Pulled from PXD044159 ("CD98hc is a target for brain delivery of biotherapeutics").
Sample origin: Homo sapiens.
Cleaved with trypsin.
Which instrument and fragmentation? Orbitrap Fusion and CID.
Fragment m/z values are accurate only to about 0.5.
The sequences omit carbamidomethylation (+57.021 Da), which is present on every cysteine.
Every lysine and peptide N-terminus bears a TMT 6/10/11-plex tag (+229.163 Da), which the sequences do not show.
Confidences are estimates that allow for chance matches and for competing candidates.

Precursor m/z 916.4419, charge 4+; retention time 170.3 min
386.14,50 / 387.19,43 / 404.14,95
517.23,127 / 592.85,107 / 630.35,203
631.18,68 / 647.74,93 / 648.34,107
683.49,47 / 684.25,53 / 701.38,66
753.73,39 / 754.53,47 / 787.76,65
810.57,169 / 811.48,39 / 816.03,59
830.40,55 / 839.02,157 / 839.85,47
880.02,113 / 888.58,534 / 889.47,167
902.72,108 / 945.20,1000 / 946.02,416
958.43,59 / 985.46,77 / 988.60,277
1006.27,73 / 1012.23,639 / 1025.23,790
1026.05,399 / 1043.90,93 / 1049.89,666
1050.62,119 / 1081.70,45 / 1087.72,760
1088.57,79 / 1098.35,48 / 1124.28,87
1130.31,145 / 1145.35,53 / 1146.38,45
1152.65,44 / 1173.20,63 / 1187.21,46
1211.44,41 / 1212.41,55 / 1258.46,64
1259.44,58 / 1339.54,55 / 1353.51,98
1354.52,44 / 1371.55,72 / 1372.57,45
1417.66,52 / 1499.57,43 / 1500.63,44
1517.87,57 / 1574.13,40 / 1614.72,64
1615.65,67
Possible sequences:
* APDAGGCLHADPDLGVLCPTGCQLQEALLQQE [confident, 99%]
Modified residues: only the fixed ones | Chemical formula: C151[13C]4H249N42[15N]O53S3 | Theoretical neutral mass: 3661.7378 Da | Error: +0.2 ppm | Explained intensity: 41% | Bond coverage: 14 of 31 | Source protein: Fibrinogen beta chain (FGB, P02675) | Position in protein: 89-120 | Neutral mass: 3661.738 Da
Fragment ions: b17++ at 945.20, b18++ at 1025.23, b16++ at 888.58, y5+ at 630.35, b14++ at 810.57, b15++ at 839.02, y4+ at 517.23, b24++ at 1353.51, y3+ at 404.14, b11++ at 647.74, b20++ at 1124.28, y5+ 13C at 631.18, y14+ 13C at 1615.65, y6+ at 701.38, y14+ at 1614.72, y8+ at 958.43, y7+ at 830.40, y6-NH3+ at 684.25, y3-H2O+ at 386.14, y6-H2O+ at 683.49, y13-NH3+ at 1500.63, b21++ at 1152.65